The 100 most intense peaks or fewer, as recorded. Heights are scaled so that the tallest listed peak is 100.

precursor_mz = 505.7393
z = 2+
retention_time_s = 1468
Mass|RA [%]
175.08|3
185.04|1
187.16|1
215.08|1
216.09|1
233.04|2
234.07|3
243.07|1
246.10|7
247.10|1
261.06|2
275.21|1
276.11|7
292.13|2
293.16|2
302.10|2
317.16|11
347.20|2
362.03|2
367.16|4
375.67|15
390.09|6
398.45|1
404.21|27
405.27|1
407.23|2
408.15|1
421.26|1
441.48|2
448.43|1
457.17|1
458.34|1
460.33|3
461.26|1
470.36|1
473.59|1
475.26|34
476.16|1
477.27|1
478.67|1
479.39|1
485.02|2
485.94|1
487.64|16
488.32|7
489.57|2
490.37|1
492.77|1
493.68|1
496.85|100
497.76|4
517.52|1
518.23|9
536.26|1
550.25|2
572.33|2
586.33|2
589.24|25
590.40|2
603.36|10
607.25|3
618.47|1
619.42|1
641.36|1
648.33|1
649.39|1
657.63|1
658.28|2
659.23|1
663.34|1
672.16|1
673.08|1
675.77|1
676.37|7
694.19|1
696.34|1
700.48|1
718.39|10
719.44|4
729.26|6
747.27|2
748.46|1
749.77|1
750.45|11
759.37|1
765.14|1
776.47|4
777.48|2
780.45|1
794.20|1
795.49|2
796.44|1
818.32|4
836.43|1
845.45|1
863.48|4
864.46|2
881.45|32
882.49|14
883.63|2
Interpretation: EMFQASAAR
Confidence: secure
Could also be: none
Molecular formula: C42H67N13O14S; Calculated monoisotopic mass: 1009.4651 Da; Explained intensity: 69%; Cleavages seen: 8 of 8; Neutral mass: 1009.464 Da; Residues the ladder does not order: none
Assignments:
| m/z | ion |
|---|---|
| 175.08 | y1 |
| 246.10 | y2 |
| 261.06 | b2 |
| 317.16 | y3 |
| 375.67 | y7^2 |
| 390.09 | b3-H2O |
| 404.21 | y4 |
| 405.27 | y4 13C |
| 475.26 | y5 |
| 476.16 | y5 13C |
| 496.85 | precursor-H2O^2 |
| 518.23 | b4-H2O |
| 589.24 | b5-H2O |
| 590.40 | b5-H2O 13C |
| 603.36 | y6 |
| 607.25 | b5 |
| 676.37 | b6-H2O |
| 747.27 | b7-H2O |
| 748.46 | b7-H2O 13C |
| 750.45 | y7 |
| 818.32 | b8-H2O |
| 863.48 | y8-H2O |
| 881.45 | y8 |
| 882.49 | y8 13C |

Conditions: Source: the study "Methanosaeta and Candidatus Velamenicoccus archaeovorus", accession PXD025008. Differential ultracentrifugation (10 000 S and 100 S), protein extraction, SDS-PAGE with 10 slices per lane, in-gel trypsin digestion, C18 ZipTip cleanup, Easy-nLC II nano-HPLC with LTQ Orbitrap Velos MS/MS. Digested with trypsin. Mass spectrometer: LTQ Orbitrap Velos. Fragmentation method: CID. Fragment masses are of low resolution, good to about 0.5 m/z.